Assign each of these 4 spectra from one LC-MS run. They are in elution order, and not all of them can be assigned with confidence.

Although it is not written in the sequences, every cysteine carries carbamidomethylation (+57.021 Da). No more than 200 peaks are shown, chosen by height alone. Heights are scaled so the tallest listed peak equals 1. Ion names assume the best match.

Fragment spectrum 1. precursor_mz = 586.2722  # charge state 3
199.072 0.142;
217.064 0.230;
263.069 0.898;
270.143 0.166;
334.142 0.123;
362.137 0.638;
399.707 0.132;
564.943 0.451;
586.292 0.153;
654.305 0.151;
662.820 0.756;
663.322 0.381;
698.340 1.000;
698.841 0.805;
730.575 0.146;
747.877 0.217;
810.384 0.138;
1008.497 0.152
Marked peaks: none
Possible identities: unidentified

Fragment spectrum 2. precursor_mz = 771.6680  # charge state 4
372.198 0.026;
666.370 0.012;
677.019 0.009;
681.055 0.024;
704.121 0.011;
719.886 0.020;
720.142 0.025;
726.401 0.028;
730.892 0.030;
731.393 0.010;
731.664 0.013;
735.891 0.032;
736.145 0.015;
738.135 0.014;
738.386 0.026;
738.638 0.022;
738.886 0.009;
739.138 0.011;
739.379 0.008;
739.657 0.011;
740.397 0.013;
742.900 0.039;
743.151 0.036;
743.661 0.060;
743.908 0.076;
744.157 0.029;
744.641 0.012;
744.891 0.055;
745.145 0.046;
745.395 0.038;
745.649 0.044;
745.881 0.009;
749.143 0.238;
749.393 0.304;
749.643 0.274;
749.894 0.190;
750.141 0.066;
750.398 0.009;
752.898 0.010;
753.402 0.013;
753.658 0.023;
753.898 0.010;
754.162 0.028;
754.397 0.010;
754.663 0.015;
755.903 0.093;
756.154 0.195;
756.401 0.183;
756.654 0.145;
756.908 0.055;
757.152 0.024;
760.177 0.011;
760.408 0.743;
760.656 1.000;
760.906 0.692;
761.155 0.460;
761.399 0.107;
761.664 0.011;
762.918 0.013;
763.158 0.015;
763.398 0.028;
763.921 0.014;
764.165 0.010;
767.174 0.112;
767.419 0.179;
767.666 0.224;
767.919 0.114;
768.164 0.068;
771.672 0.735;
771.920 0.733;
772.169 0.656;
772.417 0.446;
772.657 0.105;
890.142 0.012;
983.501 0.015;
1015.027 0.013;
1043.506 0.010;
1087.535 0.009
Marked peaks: none
Possible identities: unknown

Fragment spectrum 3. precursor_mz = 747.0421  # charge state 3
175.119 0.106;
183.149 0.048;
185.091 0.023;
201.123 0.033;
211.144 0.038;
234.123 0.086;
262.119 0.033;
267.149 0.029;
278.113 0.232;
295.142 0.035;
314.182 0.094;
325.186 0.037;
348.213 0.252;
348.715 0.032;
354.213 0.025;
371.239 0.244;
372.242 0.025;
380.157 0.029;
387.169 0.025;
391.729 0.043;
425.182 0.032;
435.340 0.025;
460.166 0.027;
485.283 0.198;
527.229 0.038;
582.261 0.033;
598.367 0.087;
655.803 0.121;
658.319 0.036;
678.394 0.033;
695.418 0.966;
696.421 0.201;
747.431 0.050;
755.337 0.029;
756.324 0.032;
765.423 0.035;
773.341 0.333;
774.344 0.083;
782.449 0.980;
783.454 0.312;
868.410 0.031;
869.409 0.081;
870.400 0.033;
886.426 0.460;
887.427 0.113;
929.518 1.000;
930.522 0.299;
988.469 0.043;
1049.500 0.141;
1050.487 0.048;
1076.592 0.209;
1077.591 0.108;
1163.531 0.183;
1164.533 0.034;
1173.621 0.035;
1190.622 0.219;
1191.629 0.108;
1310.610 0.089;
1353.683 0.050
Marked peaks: none
Possible identities: unassigned

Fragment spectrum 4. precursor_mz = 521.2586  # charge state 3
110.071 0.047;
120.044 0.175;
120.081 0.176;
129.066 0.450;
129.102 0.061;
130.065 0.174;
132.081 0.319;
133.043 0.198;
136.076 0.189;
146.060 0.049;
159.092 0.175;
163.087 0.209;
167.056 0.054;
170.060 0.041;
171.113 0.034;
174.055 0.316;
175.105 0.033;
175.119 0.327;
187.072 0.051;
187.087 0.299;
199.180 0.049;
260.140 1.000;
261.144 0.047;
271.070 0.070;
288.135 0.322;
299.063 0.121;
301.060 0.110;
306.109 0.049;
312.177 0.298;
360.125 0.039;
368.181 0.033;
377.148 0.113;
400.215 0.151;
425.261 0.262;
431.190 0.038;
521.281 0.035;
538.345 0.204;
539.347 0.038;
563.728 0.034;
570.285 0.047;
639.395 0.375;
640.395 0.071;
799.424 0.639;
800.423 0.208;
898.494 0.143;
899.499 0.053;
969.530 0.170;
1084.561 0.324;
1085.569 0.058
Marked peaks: none
Possible identities: none found

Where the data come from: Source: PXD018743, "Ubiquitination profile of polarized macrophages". Sampled organism(s): Mus musculus. The study profiles protein ubiquitination in mouse macrophages polarized by different stimuli. Macrophages treated with PBS (control), LPS (pro-inflammatory) or IL-4 (alternative stimulation) were subjected to ubiquitin-remnant (K-ε-GG) peptide enrichment and label-free LC-MS/MS, one run per condition. Protein digestion was performed with trypsin. Tandem mass spectra were obtained on Q Exactive by means of HCD fragmentation.